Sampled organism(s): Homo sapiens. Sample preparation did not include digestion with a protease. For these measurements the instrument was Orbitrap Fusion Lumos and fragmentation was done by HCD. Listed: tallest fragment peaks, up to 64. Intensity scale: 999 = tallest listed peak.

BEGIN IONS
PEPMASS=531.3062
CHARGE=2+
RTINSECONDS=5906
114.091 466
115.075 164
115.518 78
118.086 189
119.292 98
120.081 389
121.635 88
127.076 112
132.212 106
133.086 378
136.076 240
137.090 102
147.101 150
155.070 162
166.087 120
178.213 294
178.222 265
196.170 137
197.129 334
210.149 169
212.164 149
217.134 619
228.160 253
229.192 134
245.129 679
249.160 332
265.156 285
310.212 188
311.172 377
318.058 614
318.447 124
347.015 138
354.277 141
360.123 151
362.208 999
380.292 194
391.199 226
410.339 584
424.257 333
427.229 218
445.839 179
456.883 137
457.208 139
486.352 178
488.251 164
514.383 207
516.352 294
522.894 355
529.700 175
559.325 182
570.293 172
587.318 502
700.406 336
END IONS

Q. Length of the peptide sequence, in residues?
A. Residue count: 9.

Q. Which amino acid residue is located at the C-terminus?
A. The residue is valine (V).

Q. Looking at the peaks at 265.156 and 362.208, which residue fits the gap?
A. The spacing of 97.052 matches proline (P), whose residue mass is 97.053.

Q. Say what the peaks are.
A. 118.09 = y1; 120.08 = imm F; 136.08 = imm Y; 249.16 = a2; 265.16 = y2; 310.21 = internal PVI; 311.17 = internal NPV; 362.21 = y3; 391.20 = b3; 424.26 = internal NPVI; 488.25 = b4; 559.33 = a5; 570.29 = b5-17; 587.32 = b5; 700.41 = b6

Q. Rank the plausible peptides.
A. IYNPVIPFV
Posterior probability: 0.99

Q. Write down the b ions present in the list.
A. b3, b4, b5 and b6.